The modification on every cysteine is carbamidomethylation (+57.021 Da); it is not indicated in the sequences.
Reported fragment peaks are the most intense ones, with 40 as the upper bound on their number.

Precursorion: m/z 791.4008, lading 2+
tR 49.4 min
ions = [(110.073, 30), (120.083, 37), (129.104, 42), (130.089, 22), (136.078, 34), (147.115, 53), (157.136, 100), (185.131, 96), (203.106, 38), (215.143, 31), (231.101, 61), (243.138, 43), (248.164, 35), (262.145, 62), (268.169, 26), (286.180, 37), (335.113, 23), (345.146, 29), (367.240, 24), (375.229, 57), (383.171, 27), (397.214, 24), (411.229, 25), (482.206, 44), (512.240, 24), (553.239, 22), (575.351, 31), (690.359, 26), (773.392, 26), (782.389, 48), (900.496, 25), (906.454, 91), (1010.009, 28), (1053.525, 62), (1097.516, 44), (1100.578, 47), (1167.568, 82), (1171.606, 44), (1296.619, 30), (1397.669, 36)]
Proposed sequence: GTDHAAEAITGFYTK
Confidence: 90%
Could also be: nothing close
Modified residues: none
Calculated mass: 1580.7471 Da
Intensity explained: 34%
Bond coverage: 7 of 14
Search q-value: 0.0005
Order not fixed by the main ion series: G1-H4, A8-F12
Fragment assignments: 147.115 [y1]; 782.389 [p-H2O^2]; 1100.578 [y10]; 482.206 [b5]; 1171.606 [y11]; 129.104 [y1-H2O]; 286.180 [int. AIT]; 120.083 [Imm-F]; 248.164 [y2]; 136.078 [Imm-Y]; 110.073 [Imm-H]; 268.169 [int. AIT-H2O]; 900.496 [y8]; 411.229 [y3]; 130.089 [y1-NH3]; 553.239 [b6]

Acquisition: Experimental condition: material: bacterial cells; medium: meat simulation medium; time: exponential growth phase. Digested with trypsin. Recorded with HCD fragmentation (instrument: Q Exactive HF-X).